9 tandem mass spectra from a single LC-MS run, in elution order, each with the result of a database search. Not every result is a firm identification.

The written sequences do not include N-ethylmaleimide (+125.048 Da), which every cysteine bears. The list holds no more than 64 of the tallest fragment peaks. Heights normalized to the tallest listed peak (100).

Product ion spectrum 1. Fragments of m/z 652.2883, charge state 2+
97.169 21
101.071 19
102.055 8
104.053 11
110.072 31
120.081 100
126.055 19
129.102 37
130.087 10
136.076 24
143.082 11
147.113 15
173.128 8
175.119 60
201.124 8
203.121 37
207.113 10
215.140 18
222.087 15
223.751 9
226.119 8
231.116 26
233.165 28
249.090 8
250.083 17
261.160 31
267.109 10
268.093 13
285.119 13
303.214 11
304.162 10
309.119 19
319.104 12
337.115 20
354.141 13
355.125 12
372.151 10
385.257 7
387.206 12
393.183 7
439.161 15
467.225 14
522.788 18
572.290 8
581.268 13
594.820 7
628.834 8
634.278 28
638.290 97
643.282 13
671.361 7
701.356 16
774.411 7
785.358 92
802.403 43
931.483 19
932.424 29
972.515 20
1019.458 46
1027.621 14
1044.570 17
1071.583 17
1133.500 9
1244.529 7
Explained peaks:
| m/z | ion |
|---|---|
| 175.119 | y1 +R |
| 304.162 | y2 +E |
| 467.225 | y3 +Y |
| 581.268 | y4 +N |
| 638.290 | y5 +G |
| 785.358 | y6 +F |
| 393.183 | y6(2+) |
| 932.424 | y7 +F |
| 1019.458 | y8 +S |
| 1133.500 | y9 +N |
| 285.119 | b2 +(ac)-QN |
| 372.151 | b3 +S |
| 267.109 | b2-H2O |
| 268.093 | b2-NH3 |
| 354.141 | b3-H2O |
| 355.125 | b3-NH3 |
| 143.082 | a1 |
| 643.282 | prec-H2O(2+) |
| 101.071 | immonium Q |
| 102.055 | immonium E |
| 120.081 | immonium F |
| 136.076 | immonium Y |
Putative peptide: (ac)-QNSFFGNYER [0.85]
Theoretical neutral mass: 1302.5629 Da | Mass error: -0.7 ppm | Order not fixed by the main ion series: none

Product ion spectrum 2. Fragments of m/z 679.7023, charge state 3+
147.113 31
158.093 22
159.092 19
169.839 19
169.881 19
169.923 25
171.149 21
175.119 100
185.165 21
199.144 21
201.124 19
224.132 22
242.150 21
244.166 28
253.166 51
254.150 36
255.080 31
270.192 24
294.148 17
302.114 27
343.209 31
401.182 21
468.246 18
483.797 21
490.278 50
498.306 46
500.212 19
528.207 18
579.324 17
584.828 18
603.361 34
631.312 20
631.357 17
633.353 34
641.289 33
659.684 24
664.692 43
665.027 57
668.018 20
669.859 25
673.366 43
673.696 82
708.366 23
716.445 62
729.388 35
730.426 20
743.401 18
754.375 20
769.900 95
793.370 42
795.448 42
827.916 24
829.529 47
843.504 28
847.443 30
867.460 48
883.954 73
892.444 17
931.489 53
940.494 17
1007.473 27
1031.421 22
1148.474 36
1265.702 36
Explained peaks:
| m/z | ion |
|---|---|
| 175.119 | y1 +R |
| 579.324 | y4 +YLQ |
| 708.366 | y5 +E |
| 769.900 | y13(2+) |
| 883.954 | y15(2+) +LD |
| 270.192 | b2 +IR |
| 498.306 | b4 +LD |
| 743.401 | b7 +SAS |
| 729.388 | b13(2+) |
| 867.460 | b15(2+) +YL |
| 931.489 | b16(2+) +Q |
| 158.093 | y1-NH3 |
| 847.443 | y6-NH3 |
| 253.166 | b2-NH3 |
| 673.366 | prec-H2O(3+) |
| 673.696 | prec-NH3(3+) |
Putative peptide: IRLDSASNTTLREYLQR selected as M+1 [0.90]
Theoretical neutral mass: 2035.0811 Da | Organism: Drosophila melanogaster | Order not fixed by the main ion series: I1-R2, L3-D4, S5-S7, N8-R12, Y14-L15

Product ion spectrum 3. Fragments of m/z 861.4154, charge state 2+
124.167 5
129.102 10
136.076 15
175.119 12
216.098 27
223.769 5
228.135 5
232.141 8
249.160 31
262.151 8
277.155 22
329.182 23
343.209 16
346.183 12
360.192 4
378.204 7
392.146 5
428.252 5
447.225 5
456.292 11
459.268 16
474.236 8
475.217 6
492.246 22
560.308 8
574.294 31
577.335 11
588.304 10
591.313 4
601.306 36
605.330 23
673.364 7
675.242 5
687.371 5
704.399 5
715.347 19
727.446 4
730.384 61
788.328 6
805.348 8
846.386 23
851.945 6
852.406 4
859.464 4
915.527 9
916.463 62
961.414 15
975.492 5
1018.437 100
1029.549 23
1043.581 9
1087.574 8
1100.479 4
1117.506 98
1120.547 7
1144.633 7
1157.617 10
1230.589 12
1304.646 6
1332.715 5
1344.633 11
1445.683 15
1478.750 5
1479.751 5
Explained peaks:
| m/z | ion |
|---|---|
| 175.119 | y1 +R |
| 232.141 | y2 +G |
| 346.183 | y3 +N |
| 459.268 | y4 +I |
| 574.294 | y5 +D |
| 673.364 | y6 +V |
| 730.384 | y7 +G |
| 916.463 | y8 +W |
| 1029.549 | y9 +L |
| 1157.617 | y10 +Q |
| 1304.646 | y11 +M(ox) |
| 216.098 | b3 +SAG |
| 805.348 | b8 |
| 675.242 | b7-NH3 |
| 788.328 | b8-NH3 |
Putative peptide: SAGSNM(ox)QLWGVDINGR selected as M+1 [0.90]
Theoretical neutral mass: 1719.7999 Da | Organism: Drosophila melanogaster | Order not fixed by the main ion series: S1-G3, S4-N5

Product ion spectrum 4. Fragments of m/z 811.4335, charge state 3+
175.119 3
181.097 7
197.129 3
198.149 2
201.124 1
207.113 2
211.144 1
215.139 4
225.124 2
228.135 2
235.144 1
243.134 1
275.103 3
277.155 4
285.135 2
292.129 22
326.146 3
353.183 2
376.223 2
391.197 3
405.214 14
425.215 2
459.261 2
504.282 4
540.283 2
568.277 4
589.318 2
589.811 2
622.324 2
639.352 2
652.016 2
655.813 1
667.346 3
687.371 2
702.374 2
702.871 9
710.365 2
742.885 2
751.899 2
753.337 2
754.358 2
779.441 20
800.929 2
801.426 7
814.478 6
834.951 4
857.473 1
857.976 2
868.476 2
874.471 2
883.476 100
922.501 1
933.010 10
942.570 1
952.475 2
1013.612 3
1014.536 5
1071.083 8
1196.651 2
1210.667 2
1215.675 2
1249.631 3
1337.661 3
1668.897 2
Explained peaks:
| m/z | ion |
|---|---|
| 175.119 | y1 +R |
| 814.478 | y8 |
| 942.570 | y9 +K |
| 1013.612 | y10 +A |
| 1668.897 | y16 |
| 834.951 | y16(2+) |
| 883.476 | y17(2+) +P |
| 933.010 | y18(2+) +V |
| 1014.536 | y19(2+) +Y |
| 1071.083 | y20(2+) +L |
| 292.129 | b2 +YQ |
| 405.214 | b3 +L |
| 568.277 | b4 +Y |
| 667.346 | b5 +V |
| 459.261 | y4-NH3 |
| 874.471 | y17-H2O(2+) |
| 275.103 | b2-NH3 |
| 540.283 | a4 |
| 639.352 | a5 |
| 197.129 | int(VP) |
| 215.139 | int(TL) |
| 277.155 | int(LY) |
| 376.223 | int(LYV) |
| 504.282 | int(QLYV) |
Putative peptide: YQLYVPP(ox)DQLADAKPAVASTLR [0.25]

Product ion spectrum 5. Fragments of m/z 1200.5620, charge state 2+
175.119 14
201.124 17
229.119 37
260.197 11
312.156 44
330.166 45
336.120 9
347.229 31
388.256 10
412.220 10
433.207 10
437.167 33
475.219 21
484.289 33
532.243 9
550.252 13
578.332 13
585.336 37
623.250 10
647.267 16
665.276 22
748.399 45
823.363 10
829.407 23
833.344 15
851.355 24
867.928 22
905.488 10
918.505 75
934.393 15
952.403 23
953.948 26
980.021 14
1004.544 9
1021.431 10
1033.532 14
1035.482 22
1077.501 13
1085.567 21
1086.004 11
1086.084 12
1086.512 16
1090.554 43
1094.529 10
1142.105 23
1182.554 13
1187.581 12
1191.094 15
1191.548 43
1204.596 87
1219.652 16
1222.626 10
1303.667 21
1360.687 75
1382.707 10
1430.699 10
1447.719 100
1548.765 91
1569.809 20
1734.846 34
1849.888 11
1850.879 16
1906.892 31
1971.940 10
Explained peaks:
| m/z | ion |
|---|---|
| 260.197 | y2 +LK |
| 347.229 | y3 +S |
| 484.289 | y4 +H |
| 585.336 | y5 +T |
| 748.399 | y6 +Y |
| 918.505 | y8 +GI |
| 1033.532 | y9 +D |
| 1090.554 | y10 +G |
| 1204.596 | y11 +N |
| 1303.667 | y12 +V |
| 1360.687 | y13 +G |
| 1447.719 | y14 +S |
| 1548.765 | y15 +T |
| 1734.846 | y16 +W |
| 867.928 | y16(2+) |
| 1849.888 | y17 +D |
| 1906.892 | y18 +G |
| 953.948 | y18(2+) |
| 1035.482 | y19(2+) +Y |
| 1086.004 | y20(2+) +T |
| 229.119 | b2 +DL |
| 330.166 | b3 +T |
| 550.252 | b5 +YG |
| 665.276 | b6 +D |
| 851.355 | b7 +W |
| 952.403 | b8 +T |
| 1430.699 | y14-NH3 |
| 1077.501 | y20-NH3(2+) |
| 312.156 | b3-H2O |
| 475.219 | b4-H2O |
| 532.243 | b5-H2O |
| 647.267 | b6-H2O |
| 833.344 | b7-H2O |
| 934.393 | b8-H2O |
| 1021.431 | b9-H2O |
| 201.124 | a2 |
| 823.363 | a7 |
| 1191.548 | prec-NH3(2+) |
| 336.120 | int(YGD) |
| 437.167 | int(TYGD) |
| 1086.512 | y20(2+) iso1 |
| 1850.879 | y17 iso1 |
Putative peptide: DLTYGDWTSGVNGDGIYTHSLK selected as M+1 [0.99]
Theoretical neutral mass: 2398.1077 Da | Organism: Drosophila melanogaster | Order not fixed by the main ion series: D1-L2, G15-I16, L21-K22

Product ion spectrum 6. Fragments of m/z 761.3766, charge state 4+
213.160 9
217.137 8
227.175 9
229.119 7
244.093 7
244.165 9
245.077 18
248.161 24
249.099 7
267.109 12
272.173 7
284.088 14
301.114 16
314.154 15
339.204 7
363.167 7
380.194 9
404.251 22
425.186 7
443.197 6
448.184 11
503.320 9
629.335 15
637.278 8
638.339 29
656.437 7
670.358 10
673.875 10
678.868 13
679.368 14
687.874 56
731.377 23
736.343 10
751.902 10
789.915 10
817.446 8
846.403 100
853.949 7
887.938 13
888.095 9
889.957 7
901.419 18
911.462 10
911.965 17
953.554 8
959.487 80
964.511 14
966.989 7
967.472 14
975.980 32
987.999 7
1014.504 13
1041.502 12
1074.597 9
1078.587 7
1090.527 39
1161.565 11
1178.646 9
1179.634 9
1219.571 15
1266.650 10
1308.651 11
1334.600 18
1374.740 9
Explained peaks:
| m/z | ion |
|---|---|
| 248.161 | y2 +TK |
| 404.251 | y4 +GV |
| 503.320 | y5 +V |
| 731.377 | y6 +C |
| 846.403 | y7 +D |
| 959.487 | y8 +I |
| 1090.527 | y9 +M |
| 1219.571 | y10 +E |
| 1334.600 | y11 +D |
| 267.109 | b2 +EH |
| 380.194 | b3 +L |
| 1074.597 | b9 |
| 638.339 | b11(2+) +SN |
| 1374.740 | b12 +V |
| 687.874 | b12(2+) |
| 789.915 | b14(2+) +FG |
| 853.949 | b15(2+) +Q |
| 911.462 | b16(2+) +D |
| 975.980 | b17(2+) +E |
| 1041.502 | b18(2+) +M |
| 249.099 | b2-H2O |
| 629.335 | b11-H2O(2+) |
| 678.868 | b12-H2O(2+) |
| 967.472 | b17-NH3(2+) |
| 229.119 | int(ID) |
| 244.093 | int(QD) |
| 245.077 | int(DE) |
| 301.114 | int(GQD) |
| 339.204 | int(PIQ) |
| 448.184 | int(FGQD) |
| 679.368 | b12-H2O(2+) iso1 |
| 911.965 | b16(2+) iso1 |
Putative peptide: EHLEKPIQVSNVFGQDEMIDCVGVTK selected as M+2 [0.99]
Theoretical neutral mass: 3039.4682 Da | Order not fixed by the main ion series: E1-H2, E4-V9, S10-N11, F13-G14, G23-V24, T25-K26

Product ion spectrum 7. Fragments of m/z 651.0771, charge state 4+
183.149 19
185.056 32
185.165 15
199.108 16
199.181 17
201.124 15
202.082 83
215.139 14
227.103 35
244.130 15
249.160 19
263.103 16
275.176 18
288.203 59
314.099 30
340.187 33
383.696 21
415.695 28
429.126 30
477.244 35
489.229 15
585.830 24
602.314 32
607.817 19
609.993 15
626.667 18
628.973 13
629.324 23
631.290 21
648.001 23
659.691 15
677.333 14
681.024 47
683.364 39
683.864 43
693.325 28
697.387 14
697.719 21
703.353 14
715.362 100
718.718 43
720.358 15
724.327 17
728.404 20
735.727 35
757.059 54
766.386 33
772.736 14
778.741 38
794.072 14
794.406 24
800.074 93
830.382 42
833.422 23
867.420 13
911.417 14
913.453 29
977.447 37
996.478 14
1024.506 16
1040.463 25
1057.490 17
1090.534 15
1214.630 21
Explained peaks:
| m/z | ion |
|---|---|
| 288.203 | y2 +LR |
| 693.325 | y5 +M(ox)EE |
| 830.382 | y6 +H |
| 415.695 | y6(2+) |
| 977.447 | y7 +F |
| 489.229 | y7(2+) |
| 1090.534 | y8 +L |
| 602.314 | y9(2+) +L |
| 715.362 | y11(2+) +PE |
| 477.244 | y11(3+) |
| 648.001 | y15(3+) |
| 681.024 | y16(3+) +V |
| 718.718 | y17(3+) +L |
| 757.059 | y18(3+) +D |
| 800.074 | y19(3+) +E |
| 202.082 | b2 +SN |
| 1057.490 | b9 |
| 629.324 | y5-CH4SO |
| 766.386 | y6-CH4SO |
| 383.696 | y6-CH4SO(2+) |
| 913.453 | y7-CH4SO |
| 683.364 | y11-CH4SO(2+) |
| 185.056 | b2-NH3 |
| 314.099 | b3-NH3 |
| 429.126 | b4-NH3 |
| 911.417 | b8-H2O |
| 1040.463 | b9-NH3 |
| 199.108 | int(PE-CO) |
| 227.103 | int(PE) |
| 340.187 | int(LPE) |
| 683.864 | y11-CH4SO(2+) iso1 |
Putative peptide: SNEDLVDRQLPELLFHM(ox)EELR selected as M+2 [0.98]
Theoretical neutral mass: 2598.2748 Da | Organism: Drosophila melanogaster | Order not fixed by the main ion series: S1-N2, D7-Q9, P11-E12, M17-E19, L20-R21

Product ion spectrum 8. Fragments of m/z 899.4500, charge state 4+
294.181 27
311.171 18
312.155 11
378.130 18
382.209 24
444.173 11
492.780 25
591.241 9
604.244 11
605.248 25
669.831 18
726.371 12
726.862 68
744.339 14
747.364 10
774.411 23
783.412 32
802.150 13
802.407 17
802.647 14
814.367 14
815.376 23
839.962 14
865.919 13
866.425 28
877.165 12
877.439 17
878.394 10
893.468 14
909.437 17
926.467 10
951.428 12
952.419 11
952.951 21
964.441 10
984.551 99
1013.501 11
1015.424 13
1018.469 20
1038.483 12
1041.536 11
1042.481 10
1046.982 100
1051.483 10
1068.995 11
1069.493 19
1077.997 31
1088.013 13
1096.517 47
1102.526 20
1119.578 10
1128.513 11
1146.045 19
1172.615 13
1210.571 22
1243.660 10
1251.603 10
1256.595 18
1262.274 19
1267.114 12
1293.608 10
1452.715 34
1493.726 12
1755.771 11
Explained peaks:
| m/z | ion |
|---|---|
| 774.411 | y7 |
| 984.551 | y9 +PI |
| 492.780 | y9(2+) |
| 1172.615 | y11 +ST |
| 1243.660 | y12 +A |
| 1042.481 | b20(2+) |
| 1077.997 | b21(2+) +A |
| 311.171 | b3-H2O |
| 312.155 | b3-NH3 |
| 382.209 | b4-H2O |
| 909.437 | b9-H2O |
| 1038.483 | b10-NH3 |
| 1068.995 | b21-H2O(2+) |
| 1069.493 | b21-NH3(2+) |
| 1452.715 | b29-NH3(2+) |
Putative peptide: NLTAPNTQSQEDFPHFAAGGAPVASTPITSVWGPK selected as M+1 [0.60]

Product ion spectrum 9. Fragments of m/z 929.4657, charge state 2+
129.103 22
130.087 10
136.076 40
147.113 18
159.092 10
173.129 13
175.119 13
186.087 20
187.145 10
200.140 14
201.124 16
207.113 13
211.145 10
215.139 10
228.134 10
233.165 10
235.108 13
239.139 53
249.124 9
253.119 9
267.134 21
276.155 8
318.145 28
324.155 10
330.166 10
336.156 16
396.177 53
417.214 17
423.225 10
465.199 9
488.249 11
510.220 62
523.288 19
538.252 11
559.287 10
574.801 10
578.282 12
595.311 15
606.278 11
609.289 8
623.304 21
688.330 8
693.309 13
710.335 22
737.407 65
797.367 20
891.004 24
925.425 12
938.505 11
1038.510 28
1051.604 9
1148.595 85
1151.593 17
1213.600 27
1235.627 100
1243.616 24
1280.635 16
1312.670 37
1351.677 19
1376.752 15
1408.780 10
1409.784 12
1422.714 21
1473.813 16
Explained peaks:
| m/z | ion |
|---|---|
| 147.113 | y1 +K |
| 276.155 | y2 +E |
| 538.252 | y4 +FD |
| 609.289 | y5 +A |
| 710.335 | y6 +T |
| 797.367 | y7 +S |
| 925.425 | y8 +Q |
| 1038.510 | y9 +I |
| 1151.593 | y10 +I |
| 1280.635 | y11 +E |
| 1351.677 | y12 +A |
| 1422.714 | y13 +A |
| 235.108 | b2 +SF |
| 336.156 | b3 +T |
| 129.103 | y1-H2O |
| 130.087 | y1-NH3 |
| 693.309 | y6-NH3 |
| 318.145 | b3-H2O |
| 417.214 | b4-H2O |
| 488.249 | b5-H2O |
| 559.287 | b6-H2O |
| 688.330 | b7-H2O |
| 207.113 | a2 |
Putative peptide: SFTVAAEIIQSTAFDEK selected as M+1 [0.98]
Theoretical neutral mass: 1855.9204 Da | Organism: Drosophila melanogaster | Order not fixed by the main ion series: S1-F2, F14-D15

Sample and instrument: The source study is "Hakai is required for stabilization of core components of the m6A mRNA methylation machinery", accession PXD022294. Taxonomy: Drosophila melanogaster. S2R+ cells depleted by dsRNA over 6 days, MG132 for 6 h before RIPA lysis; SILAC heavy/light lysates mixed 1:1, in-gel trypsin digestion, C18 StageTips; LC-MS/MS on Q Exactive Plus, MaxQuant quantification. The sample: strain: S2R+; material: cells; genotype: control knockdown (lacZ dsRNA). Protein cleavage by trypsin. Run on Q Exactive Plus, fragmented with HCD.